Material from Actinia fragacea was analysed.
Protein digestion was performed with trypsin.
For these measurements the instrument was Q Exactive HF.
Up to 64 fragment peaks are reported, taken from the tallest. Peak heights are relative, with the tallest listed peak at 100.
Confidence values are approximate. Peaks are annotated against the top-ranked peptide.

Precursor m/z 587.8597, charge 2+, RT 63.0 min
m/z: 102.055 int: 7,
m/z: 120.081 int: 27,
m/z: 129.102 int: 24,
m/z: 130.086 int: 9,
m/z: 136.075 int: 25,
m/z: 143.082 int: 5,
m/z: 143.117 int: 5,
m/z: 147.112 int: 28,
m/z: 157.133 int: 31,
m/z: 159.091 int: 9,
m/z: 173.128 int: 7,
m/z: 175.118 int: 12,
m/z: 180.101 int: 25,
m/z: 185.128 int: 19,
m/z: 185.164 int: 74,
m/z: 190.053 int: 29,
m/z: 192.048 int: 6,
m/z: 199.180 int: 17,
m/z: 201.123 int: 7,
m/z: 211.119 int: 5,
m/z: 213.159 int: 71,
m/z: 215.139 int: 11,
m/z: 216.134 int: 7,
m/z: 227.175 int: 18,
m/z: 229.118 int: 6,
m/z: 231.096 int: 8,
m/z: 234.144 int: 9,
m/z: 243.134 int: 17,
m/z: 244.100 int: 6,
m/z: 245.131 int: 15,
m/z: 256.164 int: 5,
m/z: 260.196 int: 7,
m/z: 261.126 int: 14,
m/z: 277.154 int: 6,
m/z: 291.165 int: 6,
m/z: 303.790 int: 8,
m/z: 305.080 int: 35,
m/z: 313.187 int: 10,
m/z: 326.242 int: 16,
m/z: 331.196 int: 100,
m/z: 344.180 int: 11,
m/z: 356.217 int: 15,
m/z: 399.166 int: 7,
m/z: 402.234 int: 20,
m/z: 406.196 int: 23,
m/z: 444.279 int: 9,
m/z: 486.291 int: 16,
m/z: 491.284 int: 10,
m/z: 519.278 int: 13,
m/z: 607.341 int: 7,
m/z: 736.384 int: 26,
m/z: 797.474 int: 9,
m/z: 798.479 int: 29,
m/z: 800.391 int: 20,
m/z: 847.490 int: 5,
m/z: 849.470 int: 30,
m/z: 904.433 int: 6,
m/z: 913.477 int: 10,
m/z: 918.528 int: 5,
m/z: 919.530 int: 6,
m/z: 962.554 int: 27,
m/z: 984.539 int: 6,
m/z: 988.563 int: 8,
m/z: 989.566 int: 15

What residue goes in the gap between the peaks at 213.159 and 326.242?
It works out to 113.083, which fits leucine or isoleucine (L/I) (residue mass 113.084).

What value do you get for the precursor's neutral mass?
Subtract 1.00728 from the m/z and multiply the result by 2: 1173.705 Da.

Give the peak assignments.
* 147.112 = y(1)
* 234.144 = y(2)
* 331.196 = y(3)
* 444.279 = y(4)
* 607.341 = y(5)
* 736.384 = y(6)
* 849.470 = y(7)
* 962.554 = y(8)
* 213.159 = b(2)
* 326.242 = b(3)
* 129.102 = y(1)-H2O
* 130.086 = y(1)-NH3
* 216.134 = y(2)-H2O
* 313.187 = y(3)-H2O
* 185.164 = a(2)
* 199.180 = internal-IL-CO
* 215.139 = internal-LE-CO
* 227.175 = internal-IL
* 243.134 = internal-LE
* 277.154 = internal-YI
* 356.217 = internal-ILE
* 406.196 = internal-LEY
* 519.278 = internal-ILEY
* 102.055 = immonium E
* 136.075 = immonium Y

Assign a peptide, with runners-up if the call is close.
IVILEYIPSK
Match probability: 99%